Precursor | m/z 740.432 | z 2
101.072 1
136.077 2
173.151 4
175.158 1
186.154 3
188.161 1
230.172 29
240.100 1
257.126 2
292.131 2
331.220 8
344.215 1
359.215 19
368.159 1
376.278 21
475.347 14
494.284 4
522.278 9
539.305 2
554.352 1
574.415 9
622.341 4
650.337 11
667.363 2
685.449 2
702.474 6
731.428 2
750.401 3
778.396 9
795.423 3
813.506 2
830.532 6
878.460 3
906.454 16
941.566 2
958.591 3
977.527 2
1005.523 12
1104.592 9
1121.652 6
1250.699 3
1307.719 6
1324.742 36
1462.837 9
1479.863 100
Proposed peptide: [TMT6plex]-EYQQQVVK[TMT6plex]
P(correct): 99%
Modified residues: a TMT 6/10/11-plex tag on the N-terminus and a TMT 6/10/11-plex tag on K8
Chemical formula: C61[13C]8H112N14[15N]2O19
Calculated monoisotopic mass: 1478.8499 Da
Backbone bonds with an ion: 7 of 7
Protein: Serine hydroxymethyltransferase (glyA, Q0K7W0)
Protein's organism: Cupriavidus necator
Observed mass: 1478.849 Da
Order not fixed by the main ion series: none
Peaks accounted for: {"101.072": "immonium Q", "136.077": "immonium Y", "230.172": "intact tag", "257.126": "QQ internal", "292.131": "YQ internal", "331.220": "a1", "359.215": "b1", "376.278": "y1", "475.347": "y2", "494.284": "a2", "522.278": "b2", "574.415": "y3", "622.341": "a3", "650.337": "b3", "685.449": "y4-NH3", "702.474": "y4", "731.428": "precursor-H2O^2+", "750.401": "a4", "778.396": "b4", "813.506": "y5-NH3", "830.532": "y5", "878.460": "a5", "906.454": "b5", "941.566": "y6-NH3", "958.591": "y6", "977.527": "a6", "1005.523": "b6", "1104.592": "b7", "1121.652": "y7", "1479.863": "precursor"}

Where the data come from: Taxonomy: Cupriavidus necator H16. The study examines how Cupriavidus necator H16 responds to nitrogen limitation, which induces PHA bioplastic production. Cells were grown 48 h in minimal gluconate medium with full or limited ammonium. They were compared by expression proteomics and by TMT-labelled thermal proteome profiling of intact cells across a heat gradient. Recorded for this sample: strain: H16; material: cells. enzyme=trypsin. The mass spectrometer used for acquisition was Q Exactive. The peak lists were processed by MaxQuant, which moves fragments of known charge to their 1+ m/z.